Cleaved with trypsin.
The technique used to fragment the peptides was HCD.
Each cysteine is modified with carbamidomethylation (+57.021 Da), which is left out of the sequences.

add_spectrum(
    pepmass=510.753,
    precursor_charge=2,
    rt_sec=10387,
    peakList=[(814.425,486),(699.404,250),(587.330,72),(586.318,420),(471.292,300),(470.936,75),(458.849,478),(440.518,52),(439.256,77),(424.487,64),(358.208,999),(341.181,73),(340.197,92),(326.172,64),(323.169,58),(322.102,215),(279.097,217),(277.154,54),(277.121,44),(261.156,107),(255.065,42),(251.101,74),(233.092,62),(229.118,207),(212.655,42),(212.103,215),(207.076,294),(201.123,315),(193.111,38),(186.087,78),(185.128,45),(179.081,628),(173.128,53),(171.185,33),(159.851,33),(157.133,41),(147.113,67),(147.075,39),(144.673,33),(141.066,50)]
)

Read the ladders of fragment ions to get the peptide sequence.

Neutral precursor mass: 1019.491 Da, from m/z 510.753 at charge 2+.

From the C-terminus, the y series, with water plus one proton (19.018) as its origin:
y1 147.113: +128.095 = K
y2 261.156: +114.043 = N
y3 358.208: +97.052 = P
y4 471.292: +113.084 = L/I
y5 586.318: +115.026 = D
y6 699.404: +113.086 = L/I
y7 814.425: +115.021 = D
End of the y ladder to MH+: 206.07 = Y with the terminal +43.01

The b series is read from the N-terminus and starts from a proton (1.007):
b1 207.076: +206.069 = Y with the terminal +43.01
b2 322.102: +115.026 = D

The matched sequence, (carb)-YDIDLPNK, has a theoretical mass of 1019.492 Da. The ladders do not distinguish L from I.

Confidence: almost certain, 99%
Annotation: [(147.113, "y1"), (179.081, "a1"), (201.123, "int DI-CO"), (207.076, "b1"), (212.103, "int PN"), (229.118, "int DI"), (261.156, "y2"), (322.102, "b2"), (326.172, "int DLP"), (340.197, "y3-H2O"), (341.181, "y3-NH3"), (358.208, "y3"), (439.256, "int IDLP"), (471.292, "y4"), (586.318, "y5"), (699.404, "y6"), (814.425, "y7")]